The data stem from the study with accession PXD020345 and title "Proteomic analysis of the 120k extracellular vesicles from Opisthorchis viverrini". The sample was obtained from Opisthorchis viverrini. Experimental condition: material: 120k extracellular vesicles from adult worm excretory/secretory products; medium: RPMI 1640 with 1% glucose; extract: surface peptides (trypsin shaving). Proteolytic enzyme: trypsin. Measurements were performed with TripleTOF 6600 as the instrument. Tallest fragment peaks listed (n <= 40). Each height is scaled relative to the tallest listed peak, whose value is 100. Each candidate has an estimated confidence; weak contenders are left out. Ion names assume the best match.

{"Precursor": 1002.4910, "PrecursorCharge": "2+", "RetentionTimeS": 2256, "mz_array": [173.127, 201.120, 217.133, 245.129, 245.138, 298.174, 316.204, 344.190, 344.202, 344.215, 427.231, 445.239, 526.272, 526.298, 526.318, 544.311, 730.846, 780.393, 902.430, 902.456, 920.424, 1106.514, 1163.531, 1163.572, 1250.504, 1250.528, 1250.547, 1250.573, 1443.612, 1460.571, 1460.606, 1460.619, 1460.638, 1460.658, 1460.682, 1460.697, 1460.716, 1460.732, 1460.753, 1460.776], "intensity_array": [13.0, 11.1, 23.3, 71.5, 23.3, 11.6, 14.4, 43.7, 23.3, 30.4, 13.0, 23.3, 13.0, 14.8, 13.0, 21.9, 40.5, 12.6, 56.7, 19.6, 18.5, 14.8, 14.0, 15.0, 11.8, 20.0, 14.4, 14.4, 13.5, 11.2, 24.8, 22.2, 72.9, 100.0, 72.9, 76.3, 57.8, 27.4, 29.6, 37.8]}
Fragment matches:
* 920.42 = y8
* 1106.51 = y9 +W
* 1163.53 = y10 +G
* 1250.55 = y11 +S
* 1460.68 = y13 +PI
* 730.85 = y13++
* 780.39 = y14++ +V
* 902.43 = y16++ +PF
* 201.12 = b2 +TV
* 298.17 = b3 +P
* 445.24 = b4 +F
* 544.31 = b5 +V
* 427.23 = b4-H2O
* 526.30 = b5-H2O
* 173.13 = a2
First choice: TVPFVPISGWNGDNMLEK (90%)
Mass error: -7.4 ppm
Share of listed intensity explained: 30%
Backbone bonds with an ion: 8 of 17
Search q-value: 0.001
Observed mass: 2002.967 Da